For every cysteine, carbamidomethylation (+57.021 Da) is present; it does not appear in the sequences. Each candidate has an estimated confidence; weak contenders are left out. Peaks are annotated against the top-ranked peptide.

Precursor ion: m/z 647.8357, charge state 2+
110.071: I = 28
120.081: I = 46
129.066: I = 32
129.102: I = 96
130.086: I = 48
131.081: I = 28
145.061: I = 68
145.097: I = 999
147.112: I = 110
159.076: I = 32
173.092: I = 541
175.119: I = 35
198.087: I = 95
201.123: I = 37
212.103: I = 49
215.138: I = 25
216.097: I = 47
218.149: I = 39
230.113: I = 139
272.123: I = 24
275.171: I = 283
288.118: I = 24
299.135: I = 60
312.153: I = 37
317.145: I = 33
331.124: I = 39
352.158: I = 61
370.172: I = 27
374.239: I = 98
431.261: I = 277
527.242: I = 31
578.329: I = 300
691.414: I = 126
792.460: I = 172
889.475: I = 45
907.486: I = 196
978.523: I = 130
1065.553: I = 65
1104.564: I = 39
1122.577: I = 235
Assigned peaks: 147.11 [y(1)] | 218.15 [y(2)] | 275.17 [y(3)] | 374.24 [y(4)] | 431.26 [y(5)] | 578.33 [y(6)] | 691.41 [y(7)] | 792.46 [y(8)] | 907.49 [y(9)] | 978.52 [y(10)] | 1065.55 [y(11)] | 1122.58 [y(12)] | 173.09 [b(2)] | 230.11 [b(3)] | 317.15 [b(4)] | 129.10 [y(1)-18] | 130.09 [y(1)-17] | 201.12 [y(2)-17] | 889.48 [y(9)-18] | 1104.56 [y(12)-18] | 212.10 [b(3)-18] | 299.14 [b(4)-18] | 370.17 [b(5)-18] | 145.10 [a(2)] | 129.07 [int. AG] | 131.08 [int. SA-28] | 145.06 [int. GS] | 159.08 [int. SA] | 198.09 [int. AGS-18] | 215.14 [int. TL] | 216.10 [int. AGS] | 288.12 [int. ADT] | 331.12 [int. GSAD] | 120.08 [imm F]
Best candidate: TAGSADTLFGVGAK
Confidence in the match: confident
Modifications: none
Theoretical neutral mass: 1293.6565 Da
Intensity explained: 96%
Bonds covered: 12 of 13
Termini: one end was not made by the enzyme
Residues whose order the peaks leave open: T1-A2

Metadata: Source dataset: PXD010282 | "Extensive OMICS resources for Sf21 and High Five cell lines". The study covers Spodoptera frugiperda and Trichoplusia ni. Sample details: strain: Sf21; material: cells; extract: tryptic peptides, high pH reversed-phase prefractionated; method: MaxQuant Andromeda peak list, HCD FTMS. The digestion used trypsin. Multiply charged fragments may be listed at their singly charged m/z, since the data were charge-deconvoluted.